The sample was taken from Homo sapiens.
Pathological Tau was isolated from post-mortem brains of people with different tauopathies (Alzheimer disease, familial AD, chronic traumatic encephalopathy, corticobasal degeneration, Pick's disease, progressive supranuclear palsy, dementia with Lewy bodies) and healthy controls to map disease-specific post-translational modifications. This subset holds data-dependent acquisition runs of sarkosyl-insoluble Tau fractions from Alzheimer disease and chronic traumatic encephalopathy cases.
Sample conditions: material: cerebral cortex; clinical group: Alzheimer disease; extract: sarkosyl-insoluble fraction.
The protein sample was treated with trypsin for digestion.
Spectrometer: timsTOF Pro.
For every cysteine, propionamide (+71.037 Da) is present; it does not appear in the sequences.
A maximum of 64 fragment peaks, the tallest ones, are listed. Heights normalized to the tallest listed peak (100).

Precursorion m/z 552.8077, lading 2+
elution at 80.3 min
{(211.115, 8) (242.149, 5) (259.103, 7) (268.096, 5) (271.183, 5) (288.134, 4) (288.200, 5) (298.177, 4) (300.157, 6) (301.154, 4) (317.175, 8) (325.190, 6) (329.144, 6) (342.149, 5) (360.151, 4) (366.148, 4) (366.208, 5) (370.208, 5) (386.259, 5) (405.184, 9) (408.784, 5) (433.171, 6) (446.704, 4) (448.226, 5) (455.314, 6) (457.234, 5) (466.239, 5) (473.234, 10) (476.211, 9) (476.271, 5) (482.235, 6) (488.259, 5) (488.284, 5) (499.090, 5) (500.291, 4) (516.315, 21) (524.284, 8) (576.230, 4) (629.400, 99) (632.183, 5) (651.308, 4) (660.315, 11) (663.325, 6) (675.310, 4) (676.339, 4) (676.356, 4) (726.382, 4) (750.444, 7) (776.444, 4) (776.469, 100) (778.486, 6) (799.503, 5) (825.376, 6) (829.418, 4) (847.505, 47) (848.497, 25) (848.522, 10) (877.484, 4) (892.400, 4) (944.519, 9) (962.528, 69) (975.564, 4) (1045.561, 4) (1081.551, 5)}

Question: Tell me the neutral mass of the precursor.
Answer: 1103.601 Da, calculated as (m/z − 1.00728) × 2.

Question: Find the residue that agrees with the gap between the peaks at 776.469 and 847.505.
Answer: Taking the difference yields 71.036, in agreement with alanine (A), residue mass 71.037.

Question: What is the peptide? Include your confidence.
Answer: AADAFLDLIR 99%

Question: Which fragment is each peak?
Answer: 288.200 = y2 | 329.144 = b4 | 476.211 = b5 | 516.315 = y4 | 629.400 = y5 | 776.469 = y6 | 847.505 = y7 | 944.519 = y8-H2O | 962.528 = y8

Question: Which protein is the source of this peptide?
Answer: Excitatory amino acid transporter 1 (SLC1A3, P43003), residues 166 to 175.